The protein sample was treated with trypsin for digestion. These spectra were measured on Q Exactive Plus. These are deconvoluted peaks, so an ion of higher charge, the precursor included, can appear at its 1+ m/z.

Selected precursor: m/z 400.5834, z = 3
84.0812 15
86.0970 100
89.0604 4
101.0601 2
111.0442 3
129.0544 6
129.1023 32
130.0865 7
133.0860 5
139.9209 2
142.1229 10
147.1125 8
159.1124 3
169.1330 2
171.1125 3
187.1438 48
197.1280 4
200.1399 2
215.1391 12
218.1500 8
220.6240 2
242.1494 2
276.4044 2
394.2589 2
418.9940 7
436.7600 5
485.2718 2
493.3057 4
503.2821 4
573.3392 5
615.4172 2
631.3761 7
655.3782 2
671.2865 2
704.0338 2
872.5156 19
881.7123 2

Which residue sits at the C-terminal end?
Residue: lysine (K).

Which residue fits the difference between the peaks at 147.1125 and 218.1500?
The distance between the peaks is 71.0375, which fits the residue mass of alanine (A), 71.0371.

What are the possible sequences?
LTIGALKDAVAK, probability 0.99

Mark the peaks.
m/z 147.1125: y1
m/z 218.1500: y2
m/z 159.1124: y3²⁺
m/z 503.2821: y5
m/z 631.3761: y6
m/z 872.5156: y9
m/z 436.7600: y9²⁺
m/z 493.3057: y10²⁺
m/z 215.1391: b2
m/z 129.1023: y1-H2O
m/z 130.0865: y1-NH3
m/z 200.1399: y2-H2O
m/z 485.2718: y5-H2O
m/z 197.1280: b2-H2O
m/z 187.1438: a2
m/z 171.1125: int IG
m/z 242.1494: int IGA
m/z 84.0812: Imm-K-NH3
m/z 86.0970: Imm-L/I

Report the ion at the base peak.
The peak at m/z 86.0970 is Imm-L/I: the immonium ion of leucine or isoleucine.

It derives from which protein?
Orotate phosphoribosyltransferase (pyrE, A0A060HR74), residues 52 to 63.